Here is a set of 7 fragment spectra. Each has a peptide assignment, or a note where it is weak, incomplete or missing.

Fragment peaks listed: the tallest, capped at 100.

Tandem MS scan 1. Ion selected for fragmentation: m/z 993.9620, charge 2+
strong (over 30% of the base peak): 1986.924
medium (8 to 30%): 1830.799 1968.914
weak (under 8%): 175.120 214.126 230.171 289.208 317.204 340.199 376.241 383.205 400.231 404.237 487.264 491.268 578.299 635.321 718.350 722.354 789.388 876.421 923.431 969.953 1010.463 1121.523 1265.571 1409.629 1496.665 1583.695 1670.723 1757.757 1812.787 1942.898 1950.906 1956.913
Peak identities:
y1 +R 175.120
y4 +PGA 400.231
y5 +S 487.264
y8 +GSS 718.350
y9 +A 789.388
y10 +S 876.421
y13 +GST 1121.523
y15 +GS 1265.571
y17 +GS 1409.629
y18 +S 1496.665
y19 +S 1583.695
y20 +S 1670.723
b1 +[TMT6plex]-S 317.204
b2 +S 404.237
b3 +S 491.268
b4 +S 578.299
b5 +G 635.321
b6 +S 722.354
b9 +GSG 923.431
b10 +S 1010.463
y4-NH3 383.205
a1 289.208
a2 376.241
precursor 1986.924
whole tag 230.171
Top candidate: [TMT6plex]-SSSSGSGSGSTSAGSSSPGAR (high, 99%)
Modifications: a TMT 6/10/11-plex tag on the N-terminus
Monoisotopic mass: 1985.9089 Da
Error: +0.3 ppm
Peptide ends: one end was not made by the enzyme

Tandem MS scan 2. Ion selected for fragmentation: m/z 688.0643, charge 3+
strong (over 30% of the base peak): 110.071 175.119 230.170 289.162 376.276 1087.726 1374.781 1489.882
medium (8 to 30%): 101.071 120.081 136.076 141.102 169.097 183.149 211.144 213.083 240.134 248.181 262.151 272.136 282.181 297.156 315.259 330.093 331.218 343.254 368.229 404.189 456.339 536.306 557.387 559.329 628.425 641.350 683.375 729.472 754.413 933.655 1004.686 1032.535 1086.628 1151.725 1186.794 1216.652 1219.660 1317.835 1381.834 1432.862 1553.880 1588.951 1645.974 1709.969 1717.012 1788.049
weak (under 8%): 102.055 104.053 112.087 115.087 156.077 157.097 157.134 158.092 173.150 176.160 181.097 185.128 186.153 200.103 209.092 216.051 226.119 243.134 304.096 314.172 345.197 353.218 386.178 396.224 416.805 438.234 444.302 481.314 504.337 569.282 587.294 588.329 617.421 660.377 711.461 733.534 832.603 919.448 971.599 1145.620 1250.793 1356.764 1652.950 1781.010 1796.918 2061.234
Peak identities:
y1 +K[TMT6plex] 376.276
y2 +K[TMT6plex] 733.534
y3 +V 832.603
y3++ 416.805
y4 +T 933.655
y5 +A 1004.686
y6 +M[Oxidation] 1151.725
y7 +V 1250.793
y8 +M 1381.834
y10 +GD 1553.880
y11 +V 1652.950
y12 +G 1709.969
y13 +A 1781.010
b2 +LP 211.144
b3 +A 282.181
b4 +A 353.218
y6-CH4SO 1087.726
y7-CH4SO 1186.794
y8-CH4SO 1317.835
y9-CH4SO 1432.862
y10-CH4SO 1489.882
y11-CH4SO 1588.951
y12-CH4SO 1645.974
y13-CH4SO 1717.012
y14-CH4SO 1788.049
a2 183.149
Imm-M 104.053
whole tag 230.170
Top candidate: LPAAGVGDMVM[Oxidation]ATVK[TMT6plex]K[TMT6plex] (high, 99%)
Modifications: oxidation on M11, a TMT 6/10/11-plex tag on K15 and a TMT 6/10/11-plex tag on K16
Monoisotopic mass: 2061.1732 Da
Error: -1.0 ppm

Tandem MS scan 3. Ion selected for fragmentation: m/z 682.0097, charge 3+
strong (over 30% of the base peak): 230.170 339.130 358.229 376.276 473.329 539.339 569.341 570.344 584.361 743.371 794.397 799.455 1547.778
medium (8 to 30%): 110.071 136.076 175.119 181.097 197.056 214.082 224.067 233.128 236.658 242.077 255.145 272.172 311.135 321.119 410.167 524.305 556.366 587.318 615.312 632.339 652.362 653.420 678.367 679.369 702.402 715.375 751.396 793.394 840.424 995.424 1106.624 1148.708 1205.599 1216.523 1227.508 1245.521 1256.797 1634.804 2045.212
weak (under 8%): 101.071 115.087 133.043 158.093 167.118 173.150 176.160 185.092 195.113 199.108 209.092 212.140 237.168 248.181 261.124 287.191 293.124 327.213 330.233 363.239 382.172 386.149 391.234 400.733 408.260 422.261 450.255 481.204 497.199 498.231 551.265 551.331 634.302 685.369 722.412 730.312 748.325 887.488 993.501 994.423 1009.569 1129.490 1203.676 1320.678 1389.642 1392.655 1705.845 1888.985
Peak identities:
y1 +K[TMT6plex] 376.276
y2 +P 473.329
y2++ 237.168
y4 +PT[Phospho] 751.396
b1 +[TMT6plex]-Q 358.229
b3 +PC[Carbamidomethyl] 615.312
b4 +Q 743.371
b5 +P 840.424
y3-H3PO4 556.366
y4-H3PO4 653.420
y4-H3PO4++ 327.213
y7-H3PO4 1009.569
y8-H3PO4 1106.624
y9-H3PO4 1203.676
a1 330.233
a3 587.318
a4 715.375
PC[Carbamidomethyl]Q internal 386.149
PPPV internal 391.234
PPPVC[Carbamidomethyl] internal 551.265
Imm-Q 101.071
Imm-C(cam) 133.043
whole tag 230.170
Top candidate: [TMT6plex]-QPC[Carbamidomethyl]QPPPVC[Carbamidomethyl]PT[Phospho]PK[TMT6plex] (high, 99%)
Modifications: a TMT 6/10/11-plex tag on the N-terminus, carbamidomethylation on C3, carbamidomethylation on C9, phosphorylation on T11 and a TMT 6/10/11-plex tag on K13
Monoisotopic mass: 2043.0089 Da
Error: -0.8 ppm

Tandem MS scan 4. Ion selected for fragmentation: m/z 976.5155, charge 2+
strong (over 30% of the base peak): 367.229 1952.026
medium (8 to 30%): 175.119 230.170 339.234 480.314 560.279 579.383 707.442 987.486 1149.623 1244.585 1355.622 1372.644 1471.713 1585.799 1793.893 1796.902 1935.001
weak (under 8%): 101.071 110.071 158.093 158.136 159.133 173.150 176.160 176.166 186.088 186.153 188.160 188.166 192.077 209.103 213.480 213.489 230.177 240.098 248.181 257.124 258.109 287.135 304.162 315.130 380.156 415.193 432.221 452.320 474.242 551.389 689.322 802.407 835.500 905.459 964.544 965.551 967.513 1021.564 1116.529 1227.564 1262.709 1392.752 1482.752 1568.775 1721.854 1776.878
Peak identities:
y1 +R 175.119
y2 +E 304.162
y3 +Q 432.221
y4 +Q 560.279
y5 +E 689.322
y6 +L 802.407
y8 +GQ 987.486
y9 +E 1116.529
y10 +Q 1244.585
y11 +Q 1372.644
y12 +V 1471.713
b1 +[TMT6plex]-H 367.229
b2 +L 480.314
b3 +V 579.383
b4 +Q 707.442
b5 +Q 835.500
b6 +E 964.544
b7 +G 1021.564
b8 +Q 1149.623
b9 +L 1262.709
y1-NH3 158.093
y2-NH3 287.135
y3-NH3 415.193
y10-NH3 1227.564
y11-NH3 1355.622
a1 339.234
a2 452.320
a3 551.389
GQ internal 186.088
QE-H2O internal 240.098
QQ internal 257.124
QE internal 258.109
QEG internal 315.130
Imm-Q 101.071
Imm-H 110.071
whole tag 230.170
b6 isotope 965.551
Top candidate: [TMT6plex]-HLVQQEGQLEQQER selected as M+1 (high, 99%)
Modifications: a TMT 6/10/11-plex tag on the N-terminus
Monoisotopic mass: 1950.0122 Da

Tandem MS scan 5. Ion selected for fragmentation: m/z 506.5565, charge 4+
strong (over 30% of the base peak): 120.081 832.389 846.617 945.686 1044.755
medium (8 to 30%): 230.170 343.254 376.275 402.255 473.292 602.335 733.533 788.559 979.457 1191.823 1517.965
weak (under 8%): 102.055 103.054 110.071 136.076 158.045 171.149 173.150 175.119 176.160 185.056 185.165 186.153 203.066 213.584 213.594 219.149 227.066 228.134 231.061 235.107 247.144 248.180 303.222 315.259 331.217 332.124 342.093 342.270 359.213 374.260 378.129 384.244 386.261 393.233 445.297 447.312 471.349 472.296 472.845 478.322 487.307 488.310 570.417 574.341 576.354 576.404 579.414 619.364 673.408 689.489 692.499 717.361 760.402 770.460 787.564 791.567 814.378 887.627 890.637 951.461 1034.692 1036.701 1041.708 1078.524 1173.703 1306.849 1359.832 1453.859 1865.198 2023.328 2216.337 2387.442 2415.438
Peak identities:
y1 +K[TMT6plex] 376.275
y2 +K[TMT6plex] 733.533
y3 +L 846.617
y4 +V 945.686
y5 +V 1044.755
y6 +F 1191.823
y7 +D 1306.849
b1 +[TMT6plex]-T 331.217
b2 +A 402.255
b3 +A 473.292
b4 +E 602.335
b5 +N[Deamidated] 717.361
b6 +D 832.389
b7 +F 979.457
b8 +V 1078.524
b2-H2O 384.244
b6-H2O 814.378
a1 303.222
a2 374.260
a3 445.297
a4 574.341
a7 951.461
N[Deamidated]D-CO internal 203.066
FV-CO internal 219.149
N[Deamidated]D internal 231.061
FV internal 247.144
N[Deamidated]DF internal 378.129
LK[TMT6plex] internal 471.349
VLK[TMT6plex] internal 570.417
Imm-E 102.055
Imm-F 120.081
whole tag 230.170
Top candidate: [TMT6plex]-TAAEN[Deamidated]DFVVLK[TMT6plex]K[TMT6plex] (high, 99%)
Modifications: a TMT 6/10/11-plex tag on the N-terminus, deamidation on N5, a TMT 6/10/11-plex tag on K11 and a TMT 6/10/11-plex tag on K12
Monoisotopic mass: 2022.1970 Da
Error: -0.0 ppm

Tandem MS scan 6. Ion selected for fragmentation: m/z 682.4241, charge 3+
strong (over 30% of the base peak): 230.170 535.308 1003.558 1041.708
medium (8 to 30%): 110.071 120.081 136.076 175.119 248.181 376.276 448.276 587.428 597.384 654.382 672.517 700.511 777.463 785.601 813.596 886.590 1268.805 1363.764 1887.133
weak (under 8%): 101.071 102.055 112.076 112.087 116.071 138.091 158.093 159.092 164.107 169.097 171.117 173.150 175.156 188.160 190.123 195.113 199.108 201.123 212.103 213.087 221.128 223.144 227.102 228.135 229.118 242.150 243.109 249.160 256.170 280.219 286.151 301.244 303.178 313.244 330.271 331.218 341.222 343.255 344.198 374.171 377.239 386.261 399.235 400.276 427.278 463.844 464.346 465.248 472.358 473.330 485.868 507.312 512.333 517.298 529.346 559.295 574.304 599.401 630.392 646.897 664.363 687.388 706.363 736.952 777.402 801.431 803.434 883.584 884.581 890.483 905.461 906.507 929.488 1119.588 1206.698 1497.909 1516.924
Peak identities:
y1 +R 175.119
y2 +Q 303.178
y4 +LL 529.346
y5 +T 630.392
y6 +F 777.463
y7 +E 906.507
y8 +P 1003.558
b1 +[TMT6plex]-K[TMT6plex] 587.428
b2 +L 700.511
b3 +L 813.596
b4++ +L 463.844
b5 +D 1041.708
y1-NH3 158.093
y2-NH3 286.151
y3-NH3 399.235
y11-NH3++ 664.363
b9-H2O 1497.909
a2 672.517
a3 785.601
PE-CO internal 199.108
LD-CO internal 201.123
DP internal 213.087
PE internal 227.102
LD internal 229.118
LQ internal 242.150
PEF internal 374.171
Imm-Q 101.071
Imm-E 102.055
Imm-R-NH3 112.087
Imm-F 120.081
whole tag 230.170
b4++ isotope 464.346
Top candidate: [TMT6plex]-K[TMT6plex]LLLDPEFTLLQR selected as M+1 (high, 99%)
Modifications: a TMT 6/10/11-plex tag on the N-terminus and a TMT 6/10/11-plex tag on K1
Monoisotopic mass: 2043.2498 Da

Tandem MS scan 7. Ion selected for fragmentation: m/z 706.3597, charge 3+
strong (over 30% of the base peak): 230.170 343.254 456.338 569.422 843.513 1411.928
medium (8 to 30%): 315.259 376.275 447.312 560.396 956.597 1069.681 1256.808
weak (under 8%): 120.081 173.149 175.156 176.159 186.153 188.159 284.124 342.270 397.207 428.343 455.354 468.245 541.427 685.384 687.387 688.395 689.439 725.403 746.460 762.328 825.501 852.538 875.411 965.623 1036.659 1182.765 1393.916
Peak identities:
y1 +K[TMT6plex] 376.275
y4 +GEY 725.403
b4 762.328
b5 +L 875.411
Imm-F 120.081
whole tag 230.170
Top candidate: [TMT6plex]-QN[Deamidated]C[Carbamidomethyl]ELFEQLGEYK[TMT6plex] (very low, 30%)

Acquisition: Taxonomy: Homo sapiens. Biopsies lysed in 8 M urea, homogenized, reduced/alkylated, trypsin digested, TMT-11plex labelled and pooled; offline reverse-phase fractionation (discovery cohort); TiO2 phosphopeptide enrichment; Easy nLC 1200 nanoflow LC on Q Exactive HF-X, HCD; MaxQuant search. Proteins were digested with trypsin. Acquired on Q Exactive HF-X. Note that fragments of known charge are reported as if singly charged.